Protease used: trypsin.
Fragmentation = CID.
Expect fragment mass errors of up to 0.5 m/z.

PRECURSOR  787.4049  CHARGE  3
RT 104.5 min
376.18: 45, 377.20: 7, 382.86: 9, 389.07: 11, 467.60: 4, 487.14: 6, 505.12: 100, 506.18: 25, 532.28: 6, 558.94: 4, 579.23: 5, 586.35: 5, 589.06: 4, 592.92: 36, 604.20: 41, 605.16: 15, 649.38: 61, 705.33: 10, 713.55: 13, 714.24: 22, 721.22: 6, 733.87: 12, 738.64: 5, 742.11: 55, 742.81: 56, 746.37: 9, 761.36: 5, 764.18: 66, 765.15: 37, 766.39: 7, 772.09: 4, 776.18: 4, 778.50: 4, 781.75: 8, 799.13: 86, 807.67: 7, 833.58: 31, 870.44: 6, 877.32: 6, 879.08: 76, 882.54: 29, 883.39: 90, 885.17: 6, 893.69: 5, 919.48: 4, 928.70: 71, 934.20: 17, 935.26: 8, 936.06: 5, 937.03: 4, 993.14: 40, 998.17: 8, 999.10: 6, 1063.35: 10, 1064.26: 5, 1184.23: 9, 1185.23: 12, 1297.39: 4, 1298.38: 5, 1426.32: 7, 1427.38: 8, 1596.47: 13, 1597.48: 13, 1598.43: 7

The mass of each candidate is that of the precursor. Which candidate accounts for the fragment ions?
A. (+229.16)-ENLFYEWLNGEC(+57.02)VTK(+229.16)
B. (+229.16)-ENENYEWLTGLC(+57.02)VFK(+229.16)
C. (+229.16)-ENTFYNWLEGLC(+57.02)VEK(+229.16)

(+229.16)-ENTFYNWLEGLC(+57.02)VEK(+229.16), choice C. The b and y ions that match come to 3 for A, 2 for B and 19 for C.

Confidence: 99%
Interpreted peaks: 376.18: y1 | 377.20: y1 M+1 | 382.86: y4 2+ | 467.60: y6 2+ | 487.14: y2-H2O | 505.12: y2 | 506.18: y2 M+1 | 532.28: y7 2+ | 592.92: b7 2+ | 604.20: y3 | 605.16: y3 M+1 | 649.38: b8 2+ | 705.33: b9-NH3 2+ or b9-H2O 2+ | 714.24: b9 2+ | 721.22: b4 | 738.64: y10 2+ | 742.81: b10 2+ | 746.37: y4-H2O | 764.18: y4 | 765.15: y4 M+1 | 799.13: b11 2+ | 877.32: y5 | 879.08: b12 2+ | 893.69: y12 2+ | 919.48: b13-H2O 2+ | 928.70: b13 2+ | 934.20: y6 | 935.26: y6 M+1 | 993.14: b14 2+ | 998.17: b6 | 999.10: b6 M+1 | 1063.35: y7 | 1064.26: y7 M+1 | 1184.23: b7 | 1297.39: b8 | 1426.32: b9 | 1427.38: b9 M+1 | 1596.47: b11 | 1597.48: b11 M+1